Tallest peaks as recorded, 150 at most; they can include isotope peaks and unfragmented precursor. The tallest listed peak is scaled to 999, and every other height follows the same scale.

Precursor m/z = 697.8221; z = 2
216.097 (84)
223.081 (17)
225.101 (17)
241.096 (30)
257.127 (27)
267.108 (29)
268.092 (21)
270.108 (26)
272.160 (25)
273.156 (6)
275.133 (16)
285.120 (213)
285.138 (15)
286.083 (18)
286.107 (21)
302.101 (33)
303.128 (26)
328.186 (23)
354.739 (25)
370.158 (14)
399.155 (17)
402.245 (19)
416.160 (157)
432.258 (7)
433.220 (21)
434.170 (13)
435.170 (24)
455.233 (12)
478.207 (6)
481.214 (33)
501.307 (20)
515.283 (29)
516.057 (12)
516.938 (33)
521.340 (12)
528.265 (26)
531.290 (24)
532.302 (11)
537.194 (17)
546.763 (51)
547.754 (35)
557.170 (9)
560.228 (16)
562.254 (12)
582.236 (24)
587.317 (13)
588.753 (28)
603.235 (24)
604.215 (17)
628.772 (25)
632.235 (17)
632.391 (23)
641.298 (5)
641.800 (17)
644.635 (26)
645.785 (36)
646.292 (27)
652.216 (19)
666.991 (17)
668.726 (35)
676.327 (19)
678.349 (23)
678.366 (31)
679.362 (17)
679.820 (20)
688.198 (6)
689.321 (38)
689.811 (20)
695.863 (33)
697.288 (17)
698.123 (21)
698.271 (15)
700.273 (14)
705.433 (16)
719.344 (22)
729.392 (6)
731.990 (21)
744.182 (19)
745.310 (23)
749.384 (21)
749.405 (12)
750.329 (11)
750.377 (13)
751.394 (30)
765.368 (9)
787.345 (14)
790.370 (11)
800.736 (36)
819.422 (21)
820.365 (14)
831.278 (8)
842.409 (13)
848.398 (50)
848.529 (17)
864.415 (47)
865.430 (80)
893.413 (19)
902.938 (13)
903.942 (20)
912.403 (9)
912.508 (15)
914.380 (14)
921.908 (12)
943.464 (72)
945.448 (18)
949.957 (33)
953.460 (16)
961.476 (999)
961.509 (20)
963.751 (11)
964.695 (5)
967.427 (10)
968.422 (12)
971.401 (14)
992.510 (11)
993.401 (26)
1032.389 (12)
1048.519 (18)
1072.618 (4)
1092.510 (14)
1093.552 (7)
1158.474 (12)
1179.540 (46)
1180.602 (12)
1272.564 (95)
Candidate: NTSMPN[Deamidated]AFEGAVR
P(correct): 95%
Could also be: none found
Modified residues: deamidation on N6
Elemental formula: C58H91N17O21S
Bond coverage: 8 of 12
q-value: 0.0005
Protein: Large ribosomal subunit protein bL20 (rplT, Q57AE2)
Residues: 122-134
Organism: Brucella abortus
Order not shown by the fragments: N1-T2, G10-R13
Fragment matches: 961.48 [y9], 285.12 [b3-H2O], 416.16 [b4-H2O], 216.10 [b2], 943.46 [y9-H2O], 546.76 [y10++], 864.42 [y8], 1179.54 [y11], 689.32 [p-NH3++], 303.13 [b3], 993.40 [b9], 531.29 [y5], 678.35 [y6], 286.11 [b3-NH3], 749.38 [y7], 402.25 [y4], 275.13 [a3], 700.27 [b7-NH3], 1092.51 [y10], 434.17 [b4], 1032.39 [b10-H2O]

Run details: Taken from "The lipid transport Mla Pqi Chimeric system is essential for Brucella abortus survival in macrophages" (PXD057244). The sample originates from Brucella abortus. Sample details: material: cell lysate; extract: Strep-tag affinity pull-down of MpcA (MagStrep XT beads). The digesting enzyme was trypsin. The measurements were made on timsTOF Pro.